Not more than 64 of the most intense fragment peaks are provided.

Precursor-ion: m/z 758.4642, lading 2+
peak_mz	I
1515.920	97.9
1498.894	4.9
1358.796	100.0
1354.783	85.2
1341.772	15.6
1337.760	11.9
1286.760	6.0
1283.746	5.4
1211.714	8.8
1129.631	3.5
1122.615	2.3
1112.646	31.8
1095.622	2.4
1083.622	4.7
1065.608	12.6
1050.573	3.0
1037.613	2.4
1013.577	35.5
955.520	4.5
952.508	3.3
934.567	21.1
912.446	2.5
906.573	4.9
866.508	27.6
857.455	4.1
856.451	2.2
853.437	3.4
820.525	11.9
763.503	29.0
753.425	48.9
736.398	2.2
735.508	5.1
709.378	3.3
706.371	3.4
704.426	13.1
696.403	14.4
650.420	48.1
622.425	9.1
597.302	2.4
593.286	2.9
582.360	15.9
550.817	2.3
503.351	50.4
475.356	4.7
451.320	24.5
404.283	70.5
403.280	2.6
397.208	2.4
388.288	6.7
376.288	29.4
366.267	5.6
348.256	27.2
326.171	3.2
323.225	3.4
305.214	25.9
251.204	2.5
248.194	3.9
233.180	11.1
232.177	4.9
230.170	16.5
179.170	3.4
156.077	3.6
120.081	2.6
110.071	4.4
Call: (tmtpro)-VVFLGNMK(tmtpro), probability 99%
Mods: a TMTpro tag on the N-terminus and a TMTpro tag on K8
Chemical formula: C58[13C]14H120N12[15N]4O16S
Error: -0.1 ppm
Matched intensity: 61%
Bonds covered: 7 of 7
Taxon: Rattus norvegicus
Stretches of unproven order: none
Labelled peaks: 120.08 is Imm-F; 305.21 is cleaved tag; 376.29 is a1; 404.28 is b1; 451.32 is y1; 475.36 is a2; 503.35 is b2; 582.36 is y2; 622.43 is a3; 650.42 is b3; 696.40 is y3; 735.51 is a4; 736.40 is y4-NH3; 753.43 is y4; 763.50 is b4; 820.53 is b5; 866.51 is y5; 906.57 is a6; 934.57 is b6; 1013.58 is y6; 1037.61 is a7; 1065.61 is b7; 1095.62 is y7-NH3; 1112.65 is y7; 1515.92 is p

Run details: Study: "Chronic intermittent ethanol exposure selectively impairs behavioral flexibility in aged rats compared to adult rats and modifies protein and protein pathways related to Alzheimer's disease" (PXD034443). Species of origin: Rattus norvegicus. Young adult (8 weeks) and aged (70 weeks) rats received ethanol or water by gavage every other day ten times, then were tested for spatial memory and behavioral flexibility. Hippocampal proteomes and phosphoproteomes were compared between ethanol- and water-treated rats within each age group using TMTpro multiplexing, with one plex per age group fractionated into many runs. Recorded for this sample: material: hippocampus; time: aged (70 weeks old at start); tmt mix: ethanol gavage and water gavage rats; fraction: 1. Enzyme used for proteolysis: trypsin. MS used: Q Exactive HF.